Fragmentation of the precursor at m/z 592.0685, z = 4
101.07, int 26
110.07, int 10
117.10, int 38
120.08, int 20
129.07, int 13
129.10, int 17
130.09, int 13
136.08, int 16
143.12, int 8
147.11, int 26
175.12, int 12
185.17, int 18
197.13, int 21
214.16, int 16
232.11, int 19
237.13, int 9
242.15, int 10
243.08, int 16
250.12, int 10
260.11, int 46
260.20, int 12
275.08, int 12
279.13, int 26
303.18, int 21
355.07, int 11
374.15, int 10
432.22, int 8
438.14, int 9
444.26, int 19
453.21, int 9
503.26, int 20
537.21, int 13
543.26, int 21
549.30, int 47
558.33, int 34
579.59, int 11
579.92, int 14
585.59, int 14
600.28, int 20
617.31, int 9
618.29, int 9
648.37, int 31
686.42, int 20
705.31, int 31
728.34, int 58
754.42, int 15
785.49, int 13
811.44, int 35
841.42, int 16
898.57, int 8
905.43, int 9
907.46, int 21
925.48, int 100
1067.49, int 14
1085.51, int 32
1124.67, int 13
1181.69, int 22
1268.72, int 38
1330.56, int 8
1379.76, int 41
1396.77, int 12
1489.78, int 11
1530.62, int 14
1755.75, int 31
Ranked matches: {"VHSEFQLQQSGPELVKPGASVK": 0.99}
Molecular formula: C105H169N29O33
Share of listed intensity explained: 34%
Organism: Mus musculus
Measured neutral mass: 2364.245 Da
Order not shown by the fragments: V1-H2, S3-E4, P12-E13, P17-V21
Matched peaks: 101.07 [imm(Q)], 110.07 [imm(H)], 120.08 [imm(F)], 129.10 [y1-H2O+], 130.09 [y1-NH3+], 147.11 [y1+], 237.13 [b2+], 453.21 [b4+], 558.33 [y6+], 600.28 [b5+], 686.42 [y7+], 728.34 [b6+], 754.42 [y15-NH3++], 785.49 [y8+], 841.42 [b7+], 898.57 [y9+], 1124.67 [y11+], 1181.69 [y12+], 1268.72 [y13+], 1379.76 [y14-NH3+], 1396.77 [y14+]

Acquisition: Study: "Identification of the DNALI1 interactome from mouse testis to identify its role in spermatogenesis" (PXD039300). Species sampled: Mus musculus. Proteins were cut into peptides with trypsin. Fragment m/z values are singly charged equivalents where a charge could be assigned, and as recorded otherwise.